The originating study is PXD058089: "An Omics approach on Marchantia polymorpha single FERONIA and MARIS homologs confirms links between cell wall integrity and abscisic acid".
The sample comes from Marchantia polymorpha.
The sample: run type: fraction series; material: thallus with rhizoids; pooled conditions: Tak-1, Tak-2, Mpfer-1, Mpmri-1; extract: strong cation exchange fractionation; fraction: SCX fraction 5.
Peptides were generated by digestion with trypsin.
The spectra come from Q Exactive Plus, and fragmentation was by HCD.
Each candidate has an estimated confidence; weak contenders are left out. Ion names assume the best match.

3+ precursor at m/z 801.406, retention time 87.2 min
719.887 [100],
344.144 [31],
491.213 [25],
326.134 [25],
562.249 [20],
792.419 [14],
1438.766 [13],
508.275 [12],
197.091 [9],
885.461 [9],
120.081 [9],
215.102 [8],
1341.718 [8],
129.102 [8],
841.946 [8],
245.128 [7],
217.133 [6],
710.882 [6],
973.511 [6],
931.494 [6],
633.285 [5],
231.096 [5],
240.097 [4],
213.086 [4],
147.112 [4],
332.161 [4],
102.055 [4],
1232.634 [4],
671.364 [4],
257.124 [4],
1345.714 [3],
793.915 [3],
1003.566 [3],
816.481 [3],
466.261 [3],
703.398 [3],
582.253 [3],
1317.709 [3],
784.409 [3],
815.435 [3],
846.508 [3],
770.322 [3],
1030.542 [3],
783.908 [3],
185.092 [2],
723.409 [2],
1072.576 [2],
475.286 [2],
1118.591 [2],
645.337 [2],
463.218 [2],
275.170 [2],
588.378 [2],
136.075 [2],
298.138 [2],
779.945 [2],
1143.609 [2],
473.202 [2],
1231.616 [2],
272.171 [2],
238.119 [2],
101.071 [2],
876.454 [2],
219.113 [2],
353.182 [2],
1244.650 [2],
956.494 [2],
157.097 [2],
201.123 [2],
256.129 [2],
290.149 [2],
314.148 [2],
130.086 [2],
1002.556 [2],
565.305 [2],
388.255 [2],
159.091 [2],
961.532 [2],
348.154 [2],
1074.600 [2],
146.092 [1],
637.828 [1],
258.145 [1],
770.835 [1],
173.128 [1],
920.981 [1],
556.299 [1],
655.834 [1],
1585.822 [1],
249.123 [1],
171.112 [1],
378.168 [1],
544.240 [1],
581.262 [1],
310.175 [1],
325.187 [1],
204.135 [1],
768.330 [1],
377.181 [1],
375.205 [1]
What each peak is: 719.89 y14^2, 344.14 b3, 491.21 b4, 326.13 b3-H2O, 562.25 b5, 1438.77 y14, 508.28 y4, 197.09 b2-H2O, 885.46 y17^2, 120.08 immonium F, 215.10 b2, 1341.72 y13, 129.10 y1-H2O, 841.95 y16^2, 245.13 int(PF), 217.13 int(PF-CO), 710.88 y14-H2O^2, 973.51 y9, 633.29 b6, 231.10 int(TE), 213.09 int(TE-H2O), 147.11 y1, 332.16 int(SPF), 102.06 immonium E, 671.36 y13^2, 466.26 int(PPTAV), 784.41 y15-H2O^2, 815.44 y7, 185.09 int(SP), 1072.58 y10, 645.34 y5, 463.22 a4, 136.08 immonium Y, 1143.61 y11, 473.20 b4-H2O, 238.12 int(ASP-H2O), 876.45 y17-H2O^2, 219.11 int(FA), 1244.65 y12, 956.49 y19^2, 157.10 int(SP-CO), 256.13 int(ASP), 290.15 int(FAA), 314.15 int(SPF-H2O), 130.09 y1-NH3, 348.15 int(EFA), 258.15 int(AVS), 920.98 y18^2, 1585.82 y15, 171.11 int(AV), 378.17 int(TEF), 544.24 b5-H2O, 310.18 y2, 377.18 int(FAAS)
Proposed sequence: (ac)-ATEFAASPFPPTAVSAGLHPTYK
Confidence in the match: 99%
Alternatives: none in contention
Formula: C112H164N26O33; Calculated monoisotopic mass: 2401.1954 Da; Explained intensity: 77%; Cleavages seen: 18 of 22; Observed mass: 2401.196 Da